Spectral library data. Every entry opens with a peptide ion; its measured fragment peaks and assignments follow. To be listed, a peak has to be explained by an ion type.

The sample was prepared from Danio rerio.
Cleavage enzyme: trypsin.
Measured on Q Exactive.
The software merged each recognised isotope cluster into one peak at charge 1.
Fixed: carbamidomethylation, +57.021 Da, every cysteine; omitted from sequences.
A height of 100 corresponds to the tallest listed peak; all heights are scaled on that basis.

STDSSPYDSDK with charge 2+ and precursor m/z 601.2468
129.102|26% [y1-H2O]
130.086|6% [y1-NH3]
136.076|8% [Y immonium]
147.113|27% [y1]
161.092|50% [a2]
171.076|40% [b2-H2O]
189.087|48% [b2]
199.071|7% [int TD-H2O]
217.082|16% [int TD]
286.104|37% [b3-H2O]
304.114|13% [b3]
349.172|23% [y3]
376.150|17% [int PYD]
464.197|17% [y4]
724.317|100% [y6]
811.339|17% [y7]
898.372|33% [y8]
1013.407|40% [y9]
ID confidence: 99%

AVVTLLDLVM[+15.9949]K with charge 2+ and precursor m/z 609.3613
129.102|11% [y1-H2O]
143.118|96% [a2]
147.113|18% [y1]
171.113|100% [b2]
270.181|15% [b3]
294.148|26% [y2]
353.216|17% [b4-H2O]
506.299|13% [y4]
621.327|29% [y5]
670.411|23% [y6-CH4SO]
734.409|37% [y6]
884.546|21% [y8-CH4SO]
948.540|33% [y8]
983.607|10% [y9-CH4SO]
1047.605|14% [y9]
ID confidence: 99%

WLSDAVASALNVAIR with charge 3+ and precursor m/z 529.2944
131.082|7% [int AS-CO]
141.066|8% [int AS-H2O]
143.118|5% [int AV-CO]
157.133|13% [int AL-CO]
158.092|5% [y1-NH3]
159.076|11% [int AS]
159.092|28% [W immonium]
171.113|5% [int AV]
173.128|6% [int LS-CO]
175.119|35% [y1]
185.128|9% [int AL]
186.123|7% [int NV-CO]
201.123|5% [int LS]
203.066|5% [int SD]
214.119|6% [int NV]
228.134|11% [int LN]
271.176|6% [y2-NH3]
272.176|28% [a2]
274.103|19% [int SDA]
285.156|5% [int NVA]
288.203|12% [y2]
300.170|8% [b2]
342.214|5% [y3-NH3]
359.239|46% [y3]
373.170|6% [int SDAV]
387.186|7% [int LSDA]
458.308|32% [y4]
502.226|5% [b4]
545.271|8% [a5]
555.326|9% [y5-NH3]
572.350|100% [y5]
573.265|21% [b5]
672.330|12% [b6]
685.434|53% [y6]
756.469|24% [y7]
812.396|11% [b8-H2O]
826.479|5% [y8-NH3]
843.503|37% [y8]
914.539|23% [y9]
ID confidence: 99%

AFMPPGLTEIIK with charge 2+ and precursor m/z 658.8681
102.055|3% [E immonium]
104.053|13% [M immonium]
120.081|24% [F immonium]
129.102|11% [y1-H2O]
130.086|7% [y1-NH3]
143.118|2% [int GL-CO]
147.113|12% [y1]
155.082|3% [int PG]
171.113|3% [int GL]
187.144|4% [int LT-CO]
191.118|21% [a2]
215.139|3% [int LT]
219.113|29% [b2]
260.197|5% [y2]
595.308|4% [int PPGLTE]
611.335|2% [int PGLTEI]
773.478|5% [y7]
870.528|47% [y8]
967.582|100% [y9]
ID confidence: 99%